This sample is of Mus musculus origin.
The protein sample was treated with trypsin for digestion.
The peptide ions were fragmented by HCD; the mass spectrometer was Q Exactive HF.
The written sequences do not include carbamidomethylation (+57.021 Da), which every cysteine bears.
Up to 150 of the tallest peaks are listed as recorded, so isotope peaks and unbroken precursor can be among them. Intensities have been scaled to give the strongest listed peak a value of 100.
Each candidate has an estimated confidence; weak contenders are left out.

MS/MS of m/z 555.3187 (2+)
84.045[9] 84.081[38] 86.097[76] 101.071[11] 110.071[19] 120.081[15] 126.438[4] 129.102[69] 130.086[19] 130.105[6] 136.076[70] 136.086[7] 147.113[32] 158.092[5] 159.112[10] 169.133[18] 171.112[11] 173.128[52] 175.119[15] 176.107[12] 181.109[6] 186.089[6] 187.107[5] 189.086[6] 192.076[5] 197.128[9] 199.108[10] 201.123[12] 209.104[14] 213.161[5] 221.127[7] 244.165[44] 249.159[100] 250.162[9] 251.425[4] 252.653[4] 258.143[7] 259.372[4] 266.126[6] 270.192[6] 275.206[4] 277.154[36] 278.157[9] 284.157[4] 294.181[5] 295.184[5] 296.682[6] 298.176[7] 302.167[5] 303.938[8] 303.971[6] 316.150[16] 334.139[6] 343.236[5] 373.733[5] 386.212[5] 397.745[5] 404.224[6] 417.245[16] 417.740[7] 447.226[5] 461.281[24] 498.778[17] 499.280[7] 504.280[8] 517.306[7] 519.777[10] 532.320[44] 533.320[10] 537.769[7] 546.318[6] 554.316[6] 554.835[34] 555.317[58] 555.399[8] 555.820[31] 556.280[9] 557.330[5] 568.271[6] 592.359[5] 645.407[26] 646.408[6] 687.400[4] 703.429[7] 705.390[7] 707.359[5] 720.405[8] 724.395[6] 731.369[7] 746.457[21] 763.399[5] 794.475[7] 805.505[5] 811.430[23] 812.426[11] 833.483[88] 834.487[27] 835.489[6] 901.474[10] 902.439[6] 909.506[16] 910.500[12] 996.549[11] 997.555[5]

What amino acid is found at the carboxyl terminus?
K, that is, lysine.

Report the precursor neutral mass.
1108.623 Da, found by subtracting 1.00728 from the m/z and multiplying the difference by 2.

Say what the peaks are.
ion	m/z
y1+	147.113
y4+	461.281
y5+	532.320
y6+	645.407
y7+	746.457
y7++	373.733
y8+	833.483
y8++	417.245
y9+	996.549
y9++	498.778
b2+	277.154
y1-H2O+	129.102
y1-NH3+	130.086
b4-H2O+	447.226
a2+	249.159
parent-H2O++	546.318
parent++	555.317
int. ST	189.086
int. AGTR	386.212
immonium K-NH3	84.081
immonium L/I	86.097
immonium Y	136.076
y1-H2O+ isotope	130.105
a2+ isotope	250.162
b2+ isotope	278.157
y9++ isotope	499.280
y5+ isotope	533.320
parent++ isotope	555.820
y6+ isotope	646.408
y8+ isotope	834.487
y8+ 2nd isotope	835.489
y9+ isotope	997.555

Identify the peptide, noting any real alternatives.
IYSTLAGTRK
Confidence in the match: confident, 99%
Likely also present: SIDLKDKYK (2+, m/z 555.31): b2+ 201.123, b3+ 316.150, b5+ 557.330, y6+ 794.475, y7+ 909.506